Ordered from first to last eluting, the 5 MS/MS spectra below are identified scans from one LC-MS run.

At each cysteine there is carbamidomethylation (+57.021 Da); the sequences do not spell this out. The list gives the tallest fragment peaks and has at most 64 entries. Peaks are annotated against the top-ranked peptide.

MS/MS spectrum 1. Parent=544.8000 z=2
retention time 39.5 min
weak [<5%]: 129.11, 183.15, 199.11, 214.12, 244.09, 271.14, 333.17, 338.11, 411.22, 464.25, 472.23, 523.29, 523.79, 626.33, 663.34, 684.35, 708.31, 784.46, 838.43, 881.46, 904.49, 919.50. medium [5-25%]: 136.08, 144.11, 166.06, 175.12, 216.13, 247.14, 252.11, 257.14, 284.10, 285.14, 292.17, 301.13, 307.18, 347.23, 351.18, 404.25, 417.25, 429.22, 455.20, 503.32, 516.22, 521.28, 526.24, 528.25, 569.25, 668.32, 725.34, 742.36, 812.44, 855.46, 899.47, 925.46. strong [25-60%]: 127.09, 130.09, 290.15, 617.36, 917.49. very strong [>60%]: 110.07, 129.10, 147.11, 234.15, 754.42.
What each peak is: H immonium (110.07), y1-H2O (129.10), y1-NH3 (130.09), Y immonium (136.08), a1 (144.11), y1 (147.11), internal NV (214.12), y2-H2O (216.13), y2 (234.15), internal HN (252.11), internal NVG (271.14), internal YH (301.13), a2 (307.18), y3 (347.23), internal HNV (351.18), y4 (404.25), b3-NH3 (455.20), b3 (472.23), y5 (503.32), b4-NH3 (569.25), y6 (617.36), b5-NH3 (668.32), b6-NH3 (725.34), b6 (742.36), y7 (754.42), y8-H2O (899.47), y8 (917.49), b8-NH3 (925.46)
First choice: (carb)-KYHNVGLSK [high, 90%]
PTMs: carbamylation on the N-terminus

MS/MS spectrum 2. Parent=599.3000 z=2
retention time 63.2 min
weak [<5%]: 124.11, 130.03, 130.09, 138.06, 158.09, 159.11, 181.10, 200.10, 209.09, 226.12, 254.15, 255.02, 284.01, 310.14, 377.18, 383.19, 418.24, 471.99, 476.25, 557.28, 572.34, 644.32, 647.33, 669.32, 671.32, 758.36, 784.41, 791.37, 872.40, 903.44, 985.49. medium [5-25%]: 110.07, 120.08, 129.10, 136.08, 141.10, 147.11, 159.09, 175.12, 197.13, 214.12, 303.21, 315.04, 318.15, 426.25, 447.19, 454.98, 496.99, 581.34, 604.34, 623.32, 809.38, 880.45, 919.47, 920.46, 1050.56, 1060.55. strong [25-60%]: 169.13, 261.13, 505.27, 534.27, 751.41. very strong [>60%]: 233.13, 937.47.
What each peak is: F immonium (120.08), y1-H2O (129.10), y1-NH3 (130.09), y1 (147.11), b2-CH4SO (197.13), a2 (233.13), b3-CH4SO (254.15), b2 (261.13), y2 (303.21), b3 (318.15), b4-CH4SO (383.19), y3 (418.24), b4 (447.19), y4 (505.27), y5 (604.34), y6 (751.41), y7 (880.45), y8-H2O (919.47), y8-NH3 (920.46), y8 (937.47), y9 (1050.56)
First choice: M(ox)IGEFVSDRK [very high, 99%]
PTMs: oxidation on M1

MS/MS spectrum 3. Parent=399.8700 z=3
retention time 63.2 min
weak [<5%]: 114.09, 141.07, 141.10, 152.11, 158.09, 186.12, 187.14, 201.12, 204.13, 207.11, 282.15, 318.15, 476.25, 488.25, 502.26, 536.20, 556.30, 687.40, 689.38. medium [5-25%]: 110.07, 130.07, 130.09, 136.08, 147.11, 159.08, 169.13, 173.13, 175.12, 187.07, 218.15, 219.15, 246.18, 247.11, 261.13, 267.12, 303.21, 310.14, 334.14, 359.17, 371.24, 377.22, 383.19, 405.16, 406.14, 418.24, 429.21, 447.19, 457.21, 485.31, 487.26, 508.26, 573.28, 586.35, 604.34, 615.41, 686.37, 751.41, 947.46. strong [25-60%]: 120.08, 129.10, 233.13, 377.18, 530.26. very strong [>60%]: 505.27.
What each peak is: F immonium (120.08), y1-H2O (129.10), y1-NH3 (130.09), y1 (147.11), y2^2 (152.11), internal GE-CO (159.08), internal GE (187.07), a2 (233.13), b2 (261.13), y2 (303.21), b3 (318.15), internal GEF (334.14), internal SDR (359.17), b4-CH4SO (383.19), y3 (418.24), b4 (447.19), y4-H2O (487.26), y4-NH3 (488.25), y4 (505.27), b5-CH4SO (530.26), y5 (604.34), y6 (751.41)
First choice: M(ox)IGEFVSDRK [very high, 99%]
PTMs: oxidation on M1

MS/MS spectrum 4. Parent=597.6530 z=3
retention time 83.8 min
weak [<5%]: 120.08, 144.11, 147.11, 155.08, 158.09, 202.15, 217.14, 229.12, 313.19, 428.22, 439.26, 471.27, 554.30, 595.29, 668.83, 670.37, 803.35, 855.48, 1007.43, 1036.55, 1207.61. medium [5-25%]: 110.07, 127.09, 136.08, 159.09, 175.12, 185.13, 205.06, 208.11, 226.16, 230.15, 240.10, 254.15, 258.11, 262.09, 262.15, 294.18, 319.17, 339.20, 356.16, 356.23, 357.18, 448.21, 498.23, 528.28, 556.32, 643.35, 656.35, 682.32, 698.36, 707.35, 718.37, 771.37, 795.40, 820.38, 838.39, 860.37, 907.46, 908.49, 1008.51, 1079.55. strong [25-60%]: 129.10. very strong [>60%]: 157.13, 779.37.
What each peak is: F immonium (120.08), y1-NH3 (158.09), y1 (175.12), internal KPS (313.19), y3 (319.17), b3-NH3 (339.20), b3 (356.23), internal VEQ (357.18), internal VEQA (428.22), y4 (448.21), y5 (595.29), y12^2 (668.83), y6 (682.32), y7 (779.37), y8 (907.46), y9 (1008.51), y10 (1079.55), y11 (1207.61)
First choice: (carb)-AIKVEQATKPSFESGR [high, 90%] or AIK(carb)VEQATKPSFESGR [very low, 5%]
The fragments leave the site open.
PTMs: carbamylation on the N-terminus

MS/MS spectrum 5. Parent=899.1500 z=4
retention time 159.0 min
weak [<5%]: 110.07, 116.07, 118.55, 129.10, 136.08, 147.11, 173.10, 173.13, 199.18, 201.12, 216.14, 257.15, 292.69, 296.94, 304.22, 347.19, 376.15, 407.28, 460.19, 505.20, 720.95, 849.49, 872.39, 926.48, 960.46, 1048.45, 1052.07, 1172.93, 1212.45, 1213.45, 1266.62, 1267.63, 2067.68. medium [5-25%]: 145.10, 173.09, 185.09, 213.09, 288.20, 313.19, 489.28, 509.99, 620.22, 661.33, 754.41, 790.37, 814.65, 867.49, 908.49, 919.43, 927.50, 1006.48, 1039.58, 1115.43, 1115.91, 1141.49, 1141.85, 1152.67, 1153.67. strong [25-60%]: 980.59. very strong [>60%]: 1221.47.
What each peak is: y1-H2O (129.10), Y immonium (136.08), a2 (145.10), y1 (147.11), b2 (173.09), internal LS-CO (173.13), internal PS (185.09), internal LS (201.12), internal PD (213.09), internal SK (216.14), internal PSK (313.19), y4 (489.28), internal PDYE (505.20), internal PDYED (620.22), y6 (661.33), y7 (790.37), y20^3 (814.65), b10-H2O (908.49), b10 (926.48), b19-H2O^2 (1006.48), b11 (1039.58), y9 (1048.45), y18^2 (1115.43), b12 (1152.67), b12 13C (1153.67), y19^2 (1172.93), y20-H2O^2 (1212.45), y20^2 (1221.47)
First choice: ATPSKPSGLSLLPDYEDEEEEEEEEEGDGERK [high, 90%]
PTMs: none

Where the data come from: The biological material was derived from Homo sapiens. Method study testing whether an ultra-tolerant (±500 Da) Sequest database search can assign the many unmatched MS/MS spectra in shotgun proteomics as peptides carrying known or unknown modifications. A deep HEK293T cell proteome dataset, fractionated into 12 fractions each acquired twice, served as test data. Conditions of this sample: strain: HEK293T; material: cells; method: Q Exactive, data-dependent MS/MS. The protease used was trypsin. Method used for fragmentation: HCD.